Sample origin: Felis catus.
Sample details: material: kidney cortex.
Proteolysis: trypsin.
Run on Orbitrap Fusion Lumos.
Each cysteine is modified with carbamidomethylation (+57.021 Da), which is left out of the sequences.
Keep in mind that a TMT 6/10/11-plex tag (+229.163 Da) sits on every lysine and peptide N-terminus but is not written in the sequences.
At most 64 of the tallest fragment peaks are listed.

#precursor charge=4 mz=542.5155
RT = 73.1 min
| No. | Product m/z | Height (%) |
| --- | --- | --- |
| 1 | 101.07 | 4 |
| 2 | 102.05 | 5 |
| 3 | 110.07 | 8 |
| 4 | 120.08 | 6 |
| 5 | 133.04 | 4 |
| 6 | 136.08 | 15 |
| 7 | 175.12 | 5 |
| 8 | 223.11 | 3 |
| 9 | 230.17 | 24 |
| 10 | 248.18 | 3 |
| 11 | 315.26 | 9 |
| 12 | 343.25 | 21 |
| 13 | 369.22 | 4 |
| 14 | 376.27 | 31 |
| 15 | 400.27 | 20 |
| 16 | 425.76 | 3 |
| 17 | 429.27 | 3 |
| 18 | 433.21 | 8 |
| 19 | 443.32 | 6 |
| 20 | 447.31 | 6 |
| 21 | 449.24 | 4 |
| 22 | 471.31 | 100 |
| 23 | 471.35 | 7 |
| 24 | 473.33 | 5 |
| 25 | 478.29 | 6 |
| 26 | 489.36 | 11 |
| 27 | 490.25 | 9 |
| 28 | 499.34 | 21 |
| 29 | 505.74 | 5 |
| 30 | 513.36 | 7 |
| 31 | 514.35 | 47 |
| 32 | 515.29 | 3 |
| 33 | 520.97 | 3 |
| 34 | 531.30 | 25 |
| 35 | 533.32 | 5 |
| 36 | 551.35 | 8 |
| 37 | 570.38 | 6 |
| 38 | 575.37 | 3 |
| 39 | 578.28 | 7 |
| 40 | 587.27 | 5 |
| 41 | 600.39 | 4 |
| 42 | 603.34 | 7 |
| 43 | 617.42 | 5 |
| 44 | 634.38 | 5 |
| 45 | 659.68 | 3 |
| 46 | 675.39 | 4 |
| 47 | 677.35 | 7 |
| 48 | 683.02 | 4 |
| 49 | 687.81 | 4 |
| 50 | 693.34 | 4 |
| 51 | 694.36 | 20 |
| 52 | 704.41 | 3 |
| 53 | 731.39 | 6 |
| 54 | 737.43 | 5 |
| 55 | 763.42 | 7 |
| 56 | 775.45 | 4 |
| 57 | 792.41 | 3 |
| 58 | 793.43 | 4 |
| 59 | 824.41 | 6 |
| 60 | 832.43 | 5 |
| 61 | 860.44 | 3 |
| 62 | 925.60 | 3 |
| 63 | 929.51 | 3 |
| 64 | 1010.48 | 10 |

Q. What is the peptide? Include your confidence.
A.
#1 SVDYVNSYGEFVEHHR [99%]

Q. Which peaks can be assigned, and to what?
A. 175.12 y1, 449.24 y3, 578.28 y4, 677.35 y5, 824.41 y6, 1010.48 y8, 505.74 y8++, 587.27 y9++, 687.81 y11++, 531.30 b3, 694.36 b4, 793.43 b5, 433.21 internal GEFV, 102.05 immonium E, 110.07 immonium H, 120.08 immonium F, 136.08 immonium Y, 230.17 tag ion

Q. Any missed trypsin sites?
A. None.

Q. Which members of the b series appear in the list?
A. b3, b4 and b5.